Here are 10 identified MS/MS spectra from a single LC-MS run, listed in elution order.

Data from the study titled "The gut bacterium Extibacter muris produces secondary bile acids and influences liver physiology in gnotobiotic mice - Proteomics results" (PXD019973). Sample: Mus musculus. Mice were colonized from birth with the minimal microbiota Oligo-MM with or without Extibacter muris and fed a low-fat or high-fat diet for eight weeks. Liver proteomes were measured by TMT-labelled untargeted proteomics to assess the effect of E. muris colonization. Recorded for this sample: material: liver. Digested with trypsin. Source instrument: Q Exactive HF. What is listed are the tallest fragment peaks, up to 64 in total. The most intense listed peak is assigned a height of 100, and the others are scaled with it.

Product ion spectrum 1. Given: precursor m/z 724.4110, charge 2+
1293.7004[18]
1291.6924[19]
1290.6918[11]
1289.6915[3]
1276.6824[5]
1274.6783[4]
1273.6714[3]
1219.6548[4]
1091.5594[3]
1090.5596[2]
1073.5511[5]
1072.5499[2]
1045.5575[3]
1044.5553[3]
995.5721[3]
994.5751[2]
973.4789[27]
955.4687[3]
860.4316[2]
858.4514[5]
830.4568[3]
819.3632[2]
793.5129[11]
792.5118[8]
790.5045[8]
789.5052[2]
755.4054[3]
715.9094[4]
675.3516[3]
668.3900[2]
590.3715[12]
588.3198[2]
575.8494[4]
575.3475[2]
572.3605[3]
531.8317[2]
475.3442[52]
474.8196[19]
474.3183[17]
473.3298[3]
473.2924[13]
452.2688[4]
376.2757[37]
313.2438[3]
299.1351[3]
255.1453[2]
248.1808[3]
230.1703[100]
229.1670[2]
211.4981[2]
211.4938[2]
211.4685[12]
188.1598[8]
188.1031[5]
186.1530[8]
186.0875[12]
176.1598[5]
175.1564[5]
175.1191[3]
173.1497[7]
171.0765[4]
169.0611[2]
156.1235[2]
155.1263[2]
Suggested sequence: [Acetyl]-AGQSDK[TMT6plex]DVK[TMT6plex] (0.99)
Modifications: acetylation on the N-terminus, a TMT 6/10/11-plex tag on K6 and a TMT 6/10/11-plex tag on K9 | Precursor error: -0.7 ppm | Intensity explained: 56% | Observed mass: 1446.807 Da | Stretches of unproven order: A1-G2
Fragment annotation: 376.2757 = y1+ +K[TMT6plex], 475.3442 = y2+ +V, 590.3715 = y3+ +D, 474.3183 = y4++ +K[TMT6plex], 531.8317 = y5++ +D, 575.3475 = y6++ +S, 171.0765 = b2+ +[Acetyl]-AG, 299.1351 = b3+ +Q, 858.4514 = b6+ +SDK[TMT6plex], 973.4789 = b7+ +D, 1072.5499 = b8+ +V, 572.3605 = y3-H2O+, 955.4687 = b7-H2O+, 830.4568 = a6+, 1044.5553 = a8+, 588.3198 = int DK[TMT6plex]D, 675.3516 = int SDK[TMT6plex]D, 230.1703 = intact tag, 474.8196 = y4++ isotope, 1045.5575 = a8+ isotope

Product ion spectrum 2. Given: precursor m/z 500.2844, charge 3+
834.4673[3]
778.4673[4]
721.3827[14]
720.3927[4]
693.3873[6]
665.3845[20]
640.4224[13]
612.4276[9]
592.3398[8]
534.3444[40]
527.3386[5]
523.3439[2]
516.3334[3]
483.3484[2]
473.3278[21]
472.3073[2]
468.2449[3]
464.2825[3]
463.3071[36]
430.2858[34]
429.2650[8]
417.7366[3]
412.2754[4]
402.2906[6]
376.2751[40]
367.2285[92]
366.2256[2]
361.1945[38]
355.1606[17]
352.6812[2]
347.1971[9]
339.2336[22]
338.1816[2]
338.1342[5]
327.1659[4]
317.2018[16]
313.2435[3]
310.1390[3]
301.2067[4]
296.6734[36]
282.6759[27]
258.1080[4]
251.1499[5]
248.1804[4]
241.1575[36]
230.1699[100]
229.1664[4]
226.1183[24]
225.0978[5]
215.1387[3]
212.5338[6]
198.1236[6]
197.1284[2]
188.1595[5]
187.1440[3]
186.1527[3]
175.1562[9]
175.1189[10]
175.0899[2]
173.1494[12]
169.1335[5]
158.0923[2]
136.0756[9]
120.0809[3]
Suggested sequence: [TMT6plex]-HPQELMASK[TMT6plex] (0.99)
Modifications: a TMT 6/10/11-plex tag on the N-terminus and a TMT 6/10/11-plex tag on K9 | Precursor error: -4.4 ppm | Intensity explained: 62% | Observed mass: 1497.831 Da | Stretches of unproven order: none
Fragment annotation: 376.2751 = y1+ +K[TMT6plex], 463.3071 = y2+ +S, 534.3444 = y3+ +A, 665.3845 = y4+ +M, 778.4673 = y5+ +L, 367.2285 = b1+ +[TMT6plex]-H, 464.2825 = b2+ +P, 592.3398 = b3+ +Q, 296.6734 = b3++, 721.3827 = b4+ +E, 361.1945 = b4++, 834.4673 = b5+ +L, 417.7366 = b5++, 516.3334 = y3-H2O+, 352.6812 = b4-NH3++, 339.2336 = a1+, 693.3873 = a4+, 198.1236 = int PQ-CO, 226.1183 = int PQ, 258.1080 = int QE, 355.1606 = int PQE, 468.2449 = int PQEL, 230.1699 = intact tag

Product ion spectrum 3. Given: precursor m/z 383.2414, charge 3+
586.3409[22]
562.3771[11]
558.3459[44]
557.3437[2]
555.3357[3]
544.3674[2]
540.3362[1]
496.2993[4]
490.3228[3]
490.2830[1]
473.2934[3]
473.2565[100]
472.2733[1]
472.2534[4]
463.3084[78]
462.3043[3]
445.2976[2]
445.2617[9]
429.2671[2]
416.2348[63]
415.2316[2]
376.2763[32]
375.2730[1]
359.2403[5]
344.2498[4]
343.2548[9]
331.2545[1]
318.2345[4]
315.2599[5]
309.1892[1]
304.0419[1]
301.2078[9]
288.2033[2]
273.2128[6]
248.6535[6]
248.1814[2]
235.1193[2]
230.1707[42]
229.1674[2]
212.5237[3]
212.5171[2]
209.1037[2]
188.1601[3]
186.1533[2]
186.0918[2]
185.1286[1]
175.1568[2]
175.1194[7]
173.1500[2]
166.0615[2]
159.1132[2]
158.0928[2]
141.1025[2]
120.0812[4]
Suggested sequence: [TMT6plex]-ADGIVSK[TMT6plex] (0.99)
Modifications: a TMT 6/10/11-plex tag on the N-terminus and a TMT 6/10/11-plex tag on K7 | Precursor error: +0.8 ppm | Intensity explained: 79% | Observed mass: 1146.702 Da | Stretches of unproven order: none
Fragment annotation: 376.2763 = y1+ +K[TMT6plex], 463.3084 = y2+ +S, 562.3771 = y3+ +V, 301.2078 = b1+ +[TMT6plex]-A, 416.2348 = b2+ +D, 473.2565 = b3+ +G, 586.3409 = b4+ +I, 445.2976 = y2-H2O+, 544.3674 = y3-H2O+, 273.2128 = a1+, 445.2617 = a3+, 558.3459 = a4+, 230.1707 = intact tag

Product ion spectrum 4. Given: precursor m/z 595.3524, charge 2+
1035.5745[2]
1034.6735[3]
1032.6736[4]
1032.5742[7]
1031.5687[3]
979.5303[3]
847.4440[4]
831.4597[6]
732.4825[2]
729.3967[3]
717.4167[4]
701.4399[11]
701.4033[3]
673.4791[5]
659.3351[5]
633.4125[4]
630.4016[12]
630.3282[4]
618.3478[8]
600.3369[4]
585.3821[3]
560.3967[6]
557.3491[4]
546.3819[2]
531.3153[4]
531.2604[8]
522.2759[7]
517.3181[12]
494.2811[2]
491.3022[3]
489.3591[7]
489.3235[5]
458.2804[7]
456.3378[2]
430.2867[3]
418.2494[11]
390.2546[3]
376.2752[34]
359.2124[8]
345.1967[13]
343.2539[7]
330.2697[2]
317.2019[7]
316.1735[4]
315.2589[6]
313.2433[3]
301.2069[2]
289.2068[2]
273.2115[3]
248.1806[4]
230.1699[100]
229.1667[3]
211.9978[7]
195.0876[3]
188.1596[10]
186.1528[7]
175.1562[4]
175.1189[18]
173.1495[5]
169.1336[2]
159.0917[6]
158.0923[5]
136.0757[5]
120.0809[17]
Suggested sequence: [TMT6plex]-IGMSVNALR (0.90)
Modifications: a TMT 6/10/11-plex tag on the N-terminus | Precursor error: +4.3 ppm | Intensity explained: 35% | Observed mass: 1188.690 Da | Stretches of unproven order: G2-M3, A7-L8
Fragment annotation: 175.1189 = y1+ +R, 847.4440 = y8+, 343.2539 = b1+ +[TMT6plex]-I, 531.3153 = b3+ +GM, 618.3478 = b4+ +S, 717.4167 = b5+ +V, 831.4597 = b6+ +N, 158.0923 = y1-NH3+, 600.3369 = b4-H2O+, 315.2589 = a1+, 230.1699 = intact tag

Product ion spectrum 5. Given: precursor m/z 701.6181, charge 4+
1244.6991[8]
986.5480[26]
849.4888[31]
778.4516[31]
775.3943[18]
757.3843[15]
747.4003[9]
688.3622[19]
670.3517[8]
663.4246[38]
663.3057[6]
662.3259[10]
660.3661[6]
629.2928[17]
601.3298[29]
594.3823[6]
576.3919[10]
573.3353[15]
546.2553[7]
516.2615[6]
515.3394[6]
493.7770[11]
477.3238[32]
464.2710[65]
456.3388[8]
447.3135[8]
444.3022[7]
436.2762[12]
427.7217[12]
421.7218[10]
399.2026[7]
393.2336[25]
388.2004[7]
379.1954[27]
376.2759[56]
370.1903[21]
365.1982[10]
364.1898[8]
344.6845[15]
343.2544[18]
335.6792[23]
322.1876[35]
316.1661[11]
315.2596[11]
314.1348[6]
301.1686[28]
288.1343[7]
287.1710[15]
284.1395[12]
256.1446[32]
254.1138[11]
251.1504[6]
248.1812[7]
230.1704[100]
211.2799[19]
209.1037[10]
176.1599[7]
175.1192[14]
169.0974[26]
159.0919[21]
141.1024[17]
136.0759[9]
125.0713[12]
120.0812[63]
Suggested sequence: [TMT6plex]-YAHSSPWPAFTETIHADSVTK[TMT6plex] (0.99)
Modifications: a TMT 6/10/11-plex tag on the N-terminus and a TMT 6/10/11-plex tag on K21 | Precursor error: +1.8 ppm | Intensity explained: 77% | Observed mass: 2802.443 Da | Stretches of unproven order: P6-I14
Fragment annotation: 376.2759 = y1+ +K[TMT6plex], 477.3238 = y2+ +T, 576.3919 = y3+ +V, 663.4246 = y4+ +S, 778.4516 = y5+ +D, 849.4888 = y6+ +A, 986.5480 = y7+ +H, 493.7770 = y7++, 393.2336 = b1+ +[TMT6plex]-Y, 464.2710 = b2+ +A, 601.3298 = b3+ +H, 301.1686 = b3++, 688.3622 = b4+ +S, 344.6845 = b4++, 775.3943 = b5+ +S, 388.2004 = b5++, 670.3517 = b4-H2O+, 335.6792 = b4-H2O++, 757.3843 = b5-H2O+, 379.1954 = b5-H2O++, 427.7217 = b6-H2O++, 436.2762 = a2+, 573.3353 = a3+, 660.3661 = a4+, 747.4003 = a5+, 141.1024 = int PA-CO, 169.0974 = int PA, 209.1037 = int AH, 251.1504 = int IH, 256.1446 = int PW-CO, 284.1395 = int PW, 316.1661 = int PAF, 322.1876 = int IHA, 546.2553 = int PAFTE, 120.0812 = Imm-F, 136.0759 = Imm-Y, 159.0919 = Imm-W, 230.1704 = intact tag

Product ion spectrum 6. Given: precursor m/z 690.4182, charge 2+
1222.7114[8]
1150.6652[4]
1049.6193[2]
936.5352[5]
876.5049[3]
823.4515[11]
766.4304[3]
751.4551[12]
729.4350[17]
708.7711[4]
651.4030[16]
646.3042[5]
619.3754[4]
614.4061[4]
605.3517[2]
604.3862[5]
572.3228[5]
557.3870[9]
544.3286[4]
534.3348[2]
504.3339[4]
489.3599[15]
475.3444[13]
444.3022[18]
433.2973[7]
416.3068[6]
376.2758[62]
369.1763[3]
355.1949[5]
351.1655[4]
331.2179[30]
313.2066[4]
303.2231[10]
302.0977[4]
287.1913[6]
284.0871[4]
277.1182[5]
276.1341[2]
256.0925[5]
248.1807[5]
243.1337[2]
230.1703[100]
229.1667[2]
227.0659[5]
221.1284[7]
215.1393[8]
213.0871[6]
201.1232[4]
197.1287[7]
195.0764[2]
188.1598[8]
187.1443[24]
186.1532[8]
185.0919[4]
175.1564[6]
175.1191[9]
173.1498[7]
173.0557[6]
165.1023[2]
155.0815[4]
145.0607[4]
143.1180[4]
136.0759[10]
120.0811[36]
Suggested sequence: [TMT6plex]-TILGDFQK[TMT6plex] (0.99)
Modifications: a TMT 6/10/11-plex tag on the N-terminus and a TMT 6/10/11-plex tag on K8 | Precursor error: -0.5 ppm | Intensity explained: 55% | Observed mass: 1378.822 Da | Stretches of unproven order: none
Fragment annotation: 376.2758 = y1+ +K[TMT6plex], 504.3339 = y2+ +Q, 651.4030 = y3+ +F, 766.4304 = y4+ +D, 823.4515 = y5+ +G, 936.5352 = y6+ +L, 1049.6193 = y7+ +I, 331.2179 = b1+ +[TMT6plex]-T, 444.3022 = b2+ +I, 557.3870 = b3+ +L, 614.4061 = b4+ +G, 729.4350 = b5+ +D, 876.5049 = b6+ +F, 303.2231 = a1+, 416.3068 = a2+, 120.0811 = Imm-F, 230.1703 = intact tag

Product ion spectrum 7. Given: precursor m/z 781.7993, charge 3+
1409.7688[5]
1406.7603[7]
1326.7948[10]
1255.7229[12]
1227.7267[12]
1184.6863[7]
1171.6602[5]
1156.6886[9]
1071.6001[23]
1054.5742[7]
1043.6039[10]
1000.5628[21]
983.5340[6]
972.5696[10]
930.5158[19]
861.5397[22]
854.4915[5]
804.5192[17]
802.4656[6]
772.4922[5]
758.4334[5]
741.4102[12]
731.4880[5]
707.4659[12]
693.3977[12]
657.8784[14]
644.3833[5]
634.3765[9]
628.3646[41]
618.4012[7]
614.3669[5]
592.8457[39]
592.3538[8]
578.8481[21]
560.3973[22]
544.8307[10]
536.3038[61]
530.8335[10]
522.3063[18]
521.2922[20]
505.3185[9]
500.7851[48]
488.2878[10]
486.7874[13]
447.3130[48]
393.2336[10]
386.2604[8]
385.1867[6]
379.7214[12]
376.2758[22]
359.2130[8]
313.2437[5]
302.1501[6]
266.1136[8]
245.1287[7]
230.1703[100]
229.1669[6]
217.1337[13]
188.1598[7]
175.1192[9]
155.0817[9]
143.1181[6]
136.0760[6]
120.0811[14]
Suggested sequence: [TMT6plex]-GSRVEIEAIAVQGPFIK[TMT6plex]A (0.99)
Modifications: a TMT 6/10/11-plex tag on the N-terminus and a TMT 6/10/11-plex tag on K17 | Precursor error: +1.4 ppm | Intensity explained: 67% | Observed mass: 2342.376 Da | Stretches of unproven order: G1-E5, I6-E7, V11-Q12, K17-A18
Fragment annotation: 447.3130 = y2+ +K[TMT6plex]A, 560.3973 = y3+ +I, 707.4659 = y4+ +F, 804.5192 = y5+ +P, 861.5397 = y6+ +G, 758.4334 = b5+, 379.7214 = b5++, 1000.5628 = b7+ +IE, 500.7851 = b7++, 1071.6001 = b8+ +A, 536.3038 = b8++, 1184.6863 = b9+ +I, 592.8457 = b9++, 1255.7229 = b10+ +A, 628.3646 = b10++, 972.5696 = y7-NH3+, 486.7874 = y7-NH3++, 1326.7948 = y11-NH3+, 741.4102 = b5-NH3+, 854.4915 = b6-NH3+, 983.5340 = b7-NH3+, 1054.5742 = b8-NH3+, 1043.6039 = a8+, 1156.6886 = a9+, 1227.7267 = a10+, 155.0817 = int GP, 217.1337 = int PF-CO, 245.1287 = int PF, 302.1501 = int GPF, 120.0811 = Imm-F, 230.1703 = intact tag

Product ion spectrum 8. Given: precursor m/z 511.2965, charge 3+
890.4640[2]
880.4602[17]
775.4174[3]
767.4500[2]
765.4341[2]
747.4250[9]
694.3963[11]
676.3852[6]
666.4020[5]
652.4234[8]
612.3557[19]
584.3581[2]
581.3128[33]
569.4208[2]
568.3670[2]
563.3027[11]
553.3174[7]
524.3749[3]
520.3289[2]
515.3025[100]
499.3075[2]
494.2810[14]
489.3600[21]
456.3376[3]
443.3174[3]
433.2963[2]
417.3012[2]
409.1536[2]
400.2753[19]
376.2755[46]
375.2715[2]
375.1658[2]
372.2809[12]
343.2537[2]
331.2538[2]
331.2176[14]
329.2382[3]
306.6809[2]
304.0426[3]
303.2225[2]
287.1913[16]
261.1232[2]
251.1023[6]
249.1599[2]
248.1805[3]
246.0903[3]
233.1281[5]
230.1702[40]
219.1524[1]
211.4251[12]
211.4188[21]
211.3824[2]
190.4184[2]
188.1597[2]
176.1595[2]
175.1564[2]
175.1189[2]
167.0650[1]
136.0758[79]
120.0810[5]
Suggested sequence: [TMT6plex]-TYSLADYLK[TMT6plex] (0.99)
Modifications: a TMT 6/10/11-plex tag on the N-terminus and a TMT 6/10/11-plex tag on K9 | Precursor error: -1.5 ppm | Intensity explained: 55% | Observed mass: 1530.868 Da | Stretches of unproven order: none
Fragment annotation: 376.2755 = y1+ +K[TMT6plex], 489.3600 = y2+ +L, 652.4234 = y3+ +Y, 767.4500 = y4+ +D, 331.2176 = b1+ +[TMT6plex]-T, 494.2810 = b2+ +Y, 581.3128 = b3+ +S, 694.3963 = b4+ +L, 765.4341 = b5+ +A, 880.4602 = b6+ +D, 563.3027 = b3-H2O+, 676.3852 = b4-H2O+, 747.4250 = b5-H2O+, 303.2225 = a1+, 553.3174 = a3+, 666.4020 = a4+, 251.1023 = int YS, 136.0758 = Imm-Y, 230.1702 = intact tag

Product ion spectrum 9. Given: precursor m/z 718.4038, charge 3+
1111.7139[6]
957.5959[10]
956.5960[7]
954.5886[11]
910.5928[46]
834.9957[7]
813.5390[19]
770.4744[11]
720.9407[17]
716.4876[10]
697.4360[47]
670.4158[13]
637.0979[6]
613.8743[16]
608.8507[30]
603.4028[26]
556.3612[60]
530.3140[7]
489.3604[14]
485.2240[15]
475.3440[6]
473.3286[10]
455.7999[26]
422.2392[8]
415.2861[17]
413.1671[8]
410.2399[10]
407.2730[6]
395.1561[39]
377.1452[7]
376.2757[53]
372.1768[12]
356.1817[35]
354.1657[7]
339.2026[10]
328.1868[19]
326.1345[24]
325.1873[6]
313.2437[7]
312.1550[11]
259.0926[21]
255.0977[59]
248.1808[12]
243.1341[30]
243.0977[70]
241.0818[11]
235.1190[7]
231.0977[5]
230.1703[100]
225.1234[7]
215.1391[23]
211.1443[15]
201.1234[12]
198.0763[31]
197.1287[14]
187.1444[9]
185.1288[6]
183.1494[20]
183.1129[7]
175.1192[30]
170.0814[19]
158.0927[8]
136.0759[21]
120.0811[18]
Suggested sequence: [Acetyl]-AELEEVTLDGK[TMT6plex]PLQALR (0.99)
Modifications: acetylation on the N-terminus and a TMT 6/10/11-plex tag on K11 | Precursor error: -2.2 ppm | Intensity explained: 40% | Observed mass: 2152.190 Da | Stretches of unproven order: A1-E2, G10-K11, P12-L16
Fragment annotation: 175.1192 = y1+ +R, 697.4360 = y6+, 1111.7139 = y8+ +GK[TMT6plex], 556.3612 = y8++, 613.8743 = y9++ +D, 670.4158 = y10++ +L, 720.9407 = y11++ +T, 770.4744 = y12++ +V, 834.9957 = y13++ +E, 243.0977 = b2+ +[Acetyl]-AE, 356.1817 = b3+ +L, 485.2240 = b4+ +E, 158.0927 = y1-NH3+, 328.1868 = a3+, 339.2026 = int PLQ, 354.1657 = int ELE-H2O, 372.1768 = int ELE, 410.2399 = int PLQA, 530.3140 = int DGK[TMT6plex], 230.1703 = intact tag

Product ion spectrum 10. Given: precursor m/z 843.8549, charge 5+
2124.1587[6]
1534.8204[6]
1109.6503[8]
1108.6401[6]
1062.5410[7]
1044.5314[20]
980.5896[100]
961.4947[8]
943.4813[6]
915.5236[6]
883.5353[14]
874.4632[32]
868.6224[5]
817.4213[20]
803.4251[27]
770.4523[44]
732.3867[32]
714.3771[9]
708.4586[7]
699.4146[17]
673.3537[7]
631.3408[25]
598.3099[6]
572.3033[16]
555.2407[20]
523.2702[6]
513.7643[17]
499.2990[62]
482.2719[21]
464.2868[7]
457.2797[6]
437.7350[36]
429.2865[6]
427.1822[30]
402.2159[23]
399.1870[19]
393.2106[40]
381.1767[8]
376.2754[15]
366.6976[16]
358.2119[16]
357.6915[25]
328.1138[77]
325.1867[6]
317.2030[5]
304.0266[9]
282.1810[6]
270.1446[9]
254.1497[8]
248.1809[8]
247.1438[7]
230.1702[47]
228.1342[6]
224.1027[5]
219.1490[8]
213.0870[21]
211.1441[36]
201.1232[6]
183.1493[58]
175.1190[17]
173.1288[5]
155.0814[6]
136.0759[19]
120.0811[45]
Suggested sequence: [TMT6plex]-SWQTAASTVSASNLIYPIFVTDVPDDVQPIASLPGVAR (0.90)
Modifications: a TMT 6/10/11-plex tag on the N-terminus | Precursor error: +6.6 ppm | Intensity explained: 74% | Observed mass: 4214.238 Da | Stretches of unproven order: W2-Q3, V9-V23, P24-V27, S32-L33, P34-A37
Fragment annotation: 175.1190 = y1+ +R, 499.2990 = y5+, 699.4146 = y7+ +SL, 770.4523 = y8+ +A, 883.5353 = y9+ +I, 980.5896 = y10+ +P, 1108.6401 = y11+ +Q, 1534.8204 = y15+, 317.2030 = b1+ +[TMT6plex]-S, 631.3408 = b3+ +WQ, 732.3867 = b4+ +T, 803.4251 = b5+ +A, 874.4632 = b6+ +A, 961.4947 = b7+ +S, 1062.5410 = b8+ +T, 482.2719 = y5-NH3+, 714.3771 = b4-H2O+, 943.4813 = b7-H2O+, 1044.5314 = b8-H2O+, 155.0814 = int PG, 173.1288 = int TV-CO, 183.1493 = int PI-CO, 201.1232 = int TV, 211.1441 = int PI, 213.0870 = int PD, 219.1490 = int FV-CO, 228.1342 = int NL, 247.1438 = int FV, 254.1497 = int PGV, 282.1810 = int PIA, 325.1867 = int VQP, 328.1138 = int PDD, 358.2119 = int PIF, 427.1822 = int DVPD, 457.2797 = int PIFV, 555.2407 = int PDDVQ, 673.3537 = int PIFVTD, 120.0811 = Imm-F, 136.0759 = Imm-Y, 230.1702 = intact tag, 1109.6503 = y11+ isotope